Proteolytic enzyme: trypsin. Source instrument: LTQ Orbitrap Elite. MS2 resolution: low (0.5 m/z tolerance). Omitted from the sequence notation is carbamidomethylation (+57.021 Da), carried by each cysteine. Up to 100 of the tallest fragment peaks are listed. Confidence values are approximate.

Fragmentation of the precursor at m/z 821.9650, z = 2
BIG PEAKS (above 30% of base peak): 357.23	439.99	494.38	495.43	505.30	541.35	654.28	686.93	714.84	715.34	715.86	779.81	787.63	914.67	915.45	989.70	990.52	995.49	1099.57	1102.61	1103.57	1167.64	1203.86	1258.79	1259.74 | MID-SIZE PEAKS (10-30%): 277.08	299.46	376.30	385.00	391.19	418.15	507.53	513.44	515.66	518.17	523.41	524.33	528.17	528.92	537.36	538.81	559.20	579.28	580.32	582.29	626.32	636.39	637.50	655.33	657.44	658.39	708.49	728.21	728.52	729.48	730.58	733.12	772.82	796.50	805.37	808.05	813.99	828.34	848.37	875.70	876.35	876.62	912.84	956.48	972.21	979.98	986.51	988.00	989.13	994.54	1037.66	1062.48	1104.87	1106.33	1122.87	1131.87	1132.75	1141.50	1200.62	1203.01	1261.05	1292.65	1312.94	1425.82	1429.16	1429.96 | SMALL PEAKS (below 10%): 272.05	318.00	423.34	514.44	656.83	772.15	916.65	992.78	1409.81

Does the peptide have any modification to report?
Negative.

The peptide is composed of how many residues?
Its length is 15 residues.

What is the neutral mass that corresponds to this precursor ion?
By the relation M = (m/z − 1.00728) × 2, M is 1641.915 Da.

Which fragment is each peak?
- b_3, 272.05
- a_4, 357.23
- y_4, 494.38
- a_6, 513.44
- b_6-H2O, 523.41
- b_6, 541.35
- b_7-H2O, 636.39
- b_7, 654.28
- b_7 M+1, 655.33
- y_5, 657.44
- y_13^2, 714.84
- y_6, 728.52
- b_9, 915.45
- b_10, 986.51
- y_8, 989.70
- y_8 M+1, 990.52
- y_9, 1102.61
- y_11, 1258.79
- b_13, 1425.82

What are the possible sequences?
TLGIGVINFAYYLAK (confidence 0.99)

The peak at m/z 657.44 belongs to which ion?
Ion y_5 is the peak at m/z 657.44: the last 5 residues (YYLAK), charge 1+.

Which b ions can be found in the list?
b3, b6, b7, b9, b10 and b13.

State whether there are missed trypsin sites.
It has none.

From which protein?
Ribonucleoside-diphosphate reductase 1 subunit alpha (nrdA, P00452), residues 512 to 526.